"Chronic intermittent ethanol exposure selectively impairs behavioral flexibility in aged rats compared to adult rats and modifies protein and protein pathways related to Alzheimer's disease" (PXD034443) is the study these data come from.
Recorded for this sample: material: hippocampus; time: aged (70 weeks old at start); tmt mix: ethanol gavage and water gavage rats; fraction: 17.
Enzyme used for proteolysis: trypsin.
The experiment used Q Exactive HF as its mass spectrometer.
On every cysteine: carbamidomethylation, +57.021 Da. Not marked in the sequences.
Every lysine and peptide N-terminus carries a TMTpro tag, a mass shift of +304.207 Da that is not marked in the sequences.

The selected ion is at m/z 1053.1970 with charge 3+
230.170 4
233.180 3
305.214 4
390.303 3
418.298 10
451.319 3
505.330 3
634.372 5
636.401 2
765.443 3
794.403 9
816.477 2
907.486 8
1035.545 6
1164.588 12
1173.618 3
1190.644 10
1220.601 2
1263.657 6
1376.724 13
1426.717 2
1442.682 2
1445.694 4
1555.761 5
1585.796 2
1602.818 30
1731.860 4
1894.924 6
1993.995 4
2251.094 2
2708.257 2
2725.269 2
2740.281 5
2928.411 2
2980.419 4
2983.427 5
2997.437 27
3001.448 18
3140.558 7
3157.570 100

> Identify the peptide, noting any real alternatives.
LSECLQEVYEPEWPGRDEANK
Confidence: 99%

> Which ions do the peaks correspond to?
451.319 y1+ +K | 636.401 y3+ +AN | 765.443 y4+ +E | 1190.644 y8+ | 1376.724 y9+ +W | 1602.818 y11+ +PE | 1731.860 y12+ +E | 1894.924 y13+ +Y | 1993.995 y14+ +V | 2251.094 y16+ +QE | 2740.281 y20+ | 418.298 b1+ +L | 505.330 b2+ +S | 634.372 b3+ +E | 794.403 b4+ +C | 907.486 b5+ +L | 1035.545 b6+ +Q | 1164.588 b7+ +E | 1263.657 b8+ +V | 1426.717 b9+ +Y | 1555.761 b10+ +E | 1173.618 y8-NH3+ | 1585.796 y11-NH3+ | 390.303 a1+ | 3157.570 precursor+ | 305.214 intact tag

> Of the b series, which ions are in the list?
b1, b2, b3, b4, b5, b6, b7, b8, b9 and b10.

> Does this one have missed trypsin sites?
The peptide has 1, after R16.

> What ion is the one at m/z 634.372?
Peak at m/z 634.372, assigned b3+: the first 3 residues (LSE), charge 1+.